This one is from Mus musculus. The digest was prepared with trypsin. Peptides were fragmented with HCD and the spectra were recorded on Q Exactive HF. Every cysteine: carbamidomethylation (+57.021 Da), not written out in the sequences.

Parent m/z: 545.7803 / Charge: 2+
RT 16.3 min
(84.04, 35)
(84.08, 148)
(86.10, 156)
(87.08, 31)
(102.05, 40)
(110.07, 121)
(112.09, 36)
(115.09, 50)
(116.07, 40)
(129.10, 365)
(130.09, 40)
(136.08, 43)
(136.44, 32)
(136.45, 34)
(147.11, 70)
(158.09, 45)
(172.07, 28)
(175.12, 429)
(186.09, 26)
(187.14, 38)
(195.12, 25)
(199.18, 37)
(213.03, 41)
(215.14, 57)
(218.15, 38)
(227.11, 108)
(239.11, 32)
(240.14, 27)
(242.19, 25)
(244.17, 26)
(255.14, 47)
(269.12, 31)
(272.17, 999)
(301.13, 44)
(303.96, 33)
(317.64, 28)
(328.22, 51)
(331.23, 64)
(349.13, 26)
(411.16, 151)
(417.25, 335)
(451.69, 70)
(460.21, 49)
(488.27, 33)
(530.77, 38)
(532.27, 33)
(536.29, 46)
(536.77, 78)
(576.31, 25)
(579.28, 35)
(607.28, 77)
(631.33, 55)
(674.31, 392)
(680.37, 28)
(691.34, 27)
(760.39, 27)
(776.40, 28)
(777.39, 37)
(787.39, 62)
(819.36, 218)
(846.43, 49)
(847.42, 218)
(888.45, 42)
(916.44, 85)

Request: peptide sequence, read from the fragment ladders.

With a charge of 2+, the precursor at m/z 545.7803 amounts to 1089.546 Da as a neutral molecule.

y ladder from the C-terminus, baseline water + proton = 19.018:
y1 175.12: +156.10 = R
y3 417.25: +242.13 = possibly E + L/I, or K + N
y4 532.27: +115.02 = D
y5 631.33: +99.06 = V
y6 760.39: +129.06 = E
y7 847.42: +87.03 = S
End of the y ladder to MH+: 243.13 = possibly D + K, or R + S

The b series is read from the N-terminus and starts from a proton (1.007):
b ion 460.21: +459.20 = residues left unassigned
b ion 674.31: +214.10 = possibly D + V
b ion 787.39: +113.08 = L/I
b ion 916.44: +129.05 = E
MH+ minus water minus the last b ion: 156.10 = R

Sequence with mass gaps: [243.13 Da]SEVDLER. Any L could be I.

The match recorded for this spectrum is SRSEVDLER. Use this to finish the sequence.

- SR: calculated 243.133, observed 243.13
The whole peptide comes to 1089.541 Da, against 1089.546 measured.

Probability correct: 0.99
What each peak is: 175.12 -> y1, 417.25 -> y3, 532.27 -> y4, 631.33 -> y5, 760.39 -> y6, 847.42 -> y7, 460.21 -> b4, 674.31 -> b6, 787.39 -> b7, 916.44 -> b8, 158.09 -> y1-17, 227.11 -> b2-17, 888.45 -> a8, 536.77 -> parent-18^2, 84.04 -> Imm-E-18, 86.10 -> Imm-L/I, 102.05 -> Imm-E, 112.09 -> Imm-R-17